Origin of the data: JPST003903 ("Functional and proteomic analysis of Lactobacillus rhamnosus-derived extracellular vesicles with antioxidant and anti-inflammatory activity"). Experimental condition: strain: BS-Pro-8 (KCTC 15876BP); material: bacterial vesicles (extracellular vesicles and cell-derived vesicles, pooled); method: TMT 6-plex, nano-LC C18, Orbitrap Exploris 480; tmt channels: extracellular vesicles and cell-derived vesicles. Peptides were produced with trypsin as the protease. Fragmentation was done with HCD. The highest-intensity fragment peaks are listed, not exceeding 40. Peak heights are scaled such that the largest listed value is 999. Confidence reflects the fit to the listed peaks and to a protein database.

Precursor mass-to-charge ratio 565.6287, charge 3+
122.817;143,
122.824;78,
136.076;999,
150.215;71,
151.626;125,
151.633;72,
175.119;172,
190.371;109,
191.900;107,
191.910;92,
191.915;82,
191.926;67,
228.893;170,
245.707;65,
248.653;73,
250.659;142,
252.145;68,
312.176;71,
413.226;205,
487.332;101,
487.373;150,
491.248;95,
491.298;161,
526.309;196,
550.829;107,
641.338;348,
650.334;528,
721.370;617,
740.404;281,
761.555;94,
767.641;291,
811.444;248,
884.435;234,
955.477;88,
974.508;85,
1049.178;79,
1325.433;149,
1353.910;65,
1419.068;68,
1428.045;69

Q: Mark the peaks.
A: 136.08 = imm Y | 175.12 = y1 | 312.18 = y2 | 413.23 = y3 | 526.31 = y4 | 641.34 = y5 | 650.33 = b4 | 721.37 = b5 | 740.40 = y6 | 811.44 = y7 | 884.44 = b6 | 955.48 = b7 | 974.51 = y8

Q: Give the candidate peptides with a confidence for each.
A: (tmt)-AFSDAYAVDITHR
Reliability: secure, 99%